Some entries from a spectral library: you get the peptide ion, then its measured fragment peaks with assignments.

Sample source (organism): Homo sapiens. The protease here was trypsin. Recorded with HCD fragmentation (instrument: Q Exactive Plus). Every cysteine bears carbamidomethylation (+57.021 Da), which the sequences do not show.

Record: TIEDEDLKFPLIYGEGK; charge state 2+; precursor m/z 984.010
101.0710	51	?
102.0558	54	immonium E
104.1503	40	?
110.0714	71	?
120.0808	93	immonium F
129.1024	302	y1-H2O
136.0756	113	immonium Y
147.1132	140	y1
175.1188	113	?
186.1240	62	y2-H2O
187.1444	527	a2
201.1226	76	?
204.1344	261	y2
211.1448	84	internal-PL
215.1389	198	b2
227.0676	54	internal-ED-H2O
242.1147	45	?
244.1662	59	?
245.0766	107	internal-ED
252.8220	44	?
290.0819	44	?
300.0901	46	?
315.1651	52	y3-H2O
351.6026	44	?
356.1052	51	?
357.5673	41	?
358.1640	50	internal-IED
390.1985	272	y4
402.9500	42	?
459.2056	49	b4
471.1352	53	?
489.1447	95	internal-EDED
553.2635	403	y5
602.2296	61	?
661.3259	85	?
666.3403	142	y6
667.3552	58	?
685.2699	79	b6-H2O
703.2762	143	b6
760.3704	75	?
830.0339	59	?
852.5313	999	?
854.5229	100	?
876.4859	465	y8
876.9515	57	y15 2+
877.4703	195	?
924.4216	76	?
1023.5491	300	y9
1074.4874	73	b9-NH3
1091.5028	80	?
1092.5391	60	?
1112.6331	99	?
1113.6313	179	?
1136.5222	72	?
1137.5240	176	?
1151.6350	177	y10
1265.7142	58	?
1479.7124	68	?
Confidence in the match: 0.99